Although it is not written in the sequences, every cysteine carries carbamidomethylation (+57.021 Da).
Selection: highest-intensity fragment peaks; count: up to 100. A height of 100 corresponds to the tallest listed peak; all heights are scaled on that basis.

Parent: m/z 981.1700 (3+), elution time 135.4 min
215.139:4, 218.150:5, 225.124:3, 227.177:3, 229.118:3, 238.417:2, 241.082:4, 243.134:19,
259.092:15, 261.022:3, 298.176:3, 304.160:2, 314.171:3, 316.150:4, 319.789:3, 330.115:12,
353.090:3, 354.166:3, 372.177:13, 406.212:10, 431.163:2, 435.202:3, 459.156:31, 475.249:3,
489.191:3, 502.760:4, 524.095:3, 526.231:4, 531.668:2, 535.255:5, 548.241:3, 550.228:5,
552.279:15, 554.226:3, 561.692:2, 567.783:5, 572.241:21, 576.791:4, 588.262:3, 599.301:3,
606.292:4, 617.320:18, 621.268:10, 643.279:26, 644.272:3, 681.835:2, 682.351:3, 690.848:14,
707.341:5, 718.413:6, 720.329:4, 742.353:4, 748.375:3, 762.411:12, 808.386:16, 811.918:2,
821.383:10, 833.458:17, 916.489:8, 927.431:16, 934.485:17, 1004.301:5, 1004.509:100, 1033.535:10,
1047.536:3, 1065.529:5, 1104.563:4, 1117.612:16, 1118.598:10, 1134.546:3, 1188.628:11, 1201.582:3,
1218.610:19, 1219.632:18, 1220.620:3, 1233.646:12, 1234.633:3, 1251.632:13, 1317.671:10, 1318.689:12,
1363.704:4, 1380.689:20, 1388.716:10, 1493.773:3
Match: KVVNSCHRQMAEIAVNAVLTVADMER
Match confidence: probable
PTMs: only the fixed ones; Elemental formula: C122H209N39O39S3; Bonds covered: 12 of 25; Organism: Homo sapiens; Measured neutral mass: 2940.488 Da; Order not fixed by the main ion series: K1-I13, E25-R26
Interpreted peaks: 304.16 -> y2 | 314.17 -> internal AEI | 435.20 -> y3 | 550.23 -> y4 | 621.27 -> y5 | 720.33 -> y6 | 808.39 -> b7-NH3 | 821.38 -> y7 | 934.49 -> y8 | 1004.51 -> b18(2+) | 1033.54 -> y9 | 1104.56 -> y10 | 1201.58 -> y11-NH3 | 1218.61 -> y11 | 1317.67 -> y12 | 1388.72 -> y13

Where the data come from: Sample organism: Homo sapiens. How were the ions fragmented? By HCD.